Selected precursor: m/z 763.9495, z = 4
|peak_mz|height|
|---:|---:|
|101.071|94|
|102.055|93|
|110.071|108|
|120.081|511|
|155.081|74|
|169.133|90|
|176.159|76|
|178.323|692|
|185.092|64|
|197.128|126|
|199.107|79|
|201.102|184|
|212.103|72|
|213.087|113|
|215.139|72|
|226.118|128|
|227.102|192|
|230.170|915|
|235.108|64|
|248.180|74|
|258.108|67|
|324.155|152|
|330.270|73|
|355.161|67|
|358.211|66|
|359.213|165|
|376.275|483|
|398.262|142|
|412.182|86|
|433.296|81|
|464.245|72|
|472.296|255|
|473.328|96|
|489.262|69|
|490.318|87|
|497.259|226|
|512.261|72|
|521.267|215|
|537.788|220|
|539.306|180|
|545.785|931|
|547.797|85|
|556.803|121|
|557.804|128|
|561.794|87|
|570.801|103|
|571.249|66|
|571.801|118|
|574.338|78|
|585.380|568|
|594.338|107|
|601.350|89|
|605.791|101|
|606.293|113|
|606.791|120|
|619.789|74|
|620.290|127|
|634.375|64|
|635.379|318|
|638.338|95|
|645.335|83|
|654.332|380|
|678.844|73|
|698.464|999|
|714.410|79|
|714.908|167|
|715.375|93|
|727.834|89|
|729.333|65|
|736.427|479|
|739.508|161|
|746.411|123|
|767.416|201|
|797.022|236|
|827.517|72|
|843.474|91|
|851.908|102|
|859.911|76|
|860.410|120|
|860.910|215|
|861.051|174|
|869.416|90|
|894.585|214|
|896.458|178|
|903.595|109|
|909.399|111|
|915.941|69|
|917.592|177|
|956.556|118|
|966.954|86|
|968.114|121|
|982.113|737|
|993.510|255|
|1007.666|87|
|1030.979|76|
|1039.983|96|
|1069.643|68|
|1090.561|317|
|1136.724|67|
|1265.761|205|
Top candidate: [TMT6plex]-ELLLPVLIK[TMT6plex]DQLEPPEIDM[Dioxidation]K[TMT6plex]
Match probability: 90%
Molecular formula: C131[13C]12H241N26[15N]3O40S | Calculated mass: 3051.7750 Da | Backbone bonds with an ion: 17 of 19 | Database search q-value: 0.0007 | Protein match: Titin (Ttn, A2ASS6) | Location: 28249-28268 | Protein's organism: Mus musculus | Precursor neutral mass: 3051.769 Da | Order not shown by the fragments: P5-V6, I8-K9
Ion assignments: 101.071 Imm-Q, 102.055 Imm-E, 230.170 tag ion, 324.155 EPP internal, 359.213 b1, 376.275 y1, 472.296 b2, 497.259 y6²⁺, 539.306 y2, 545.785 y7²⁺, 585.380 b3, 601.350 K[TMT6plex]DQ internal, 654.332 y3, 698.464 b4, 739.508 b9²⁺, 767.416 y4, 797.022 b10²⁺, 861.051 b11²⁺, 894.585 b6, 896.458 y5, 917.592 b12²⁺, 982.113 b13²⁺, 993.510 y6, 1007.666 b7, 1090.561 y7

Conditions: Organism(s): Mus musculus. Conditions of this sample: strain: C57BL/6J; material: quadriceps muscle; extract: TiO2 phosphopeptide enrichment (acetyl-lysine flow-through); sex: female; mixed groups: young, aged, aged + Corylin, pooled reference. Protease for the digest: trypsin. Spectra were acquired on Orbitrap Fusion Lumos.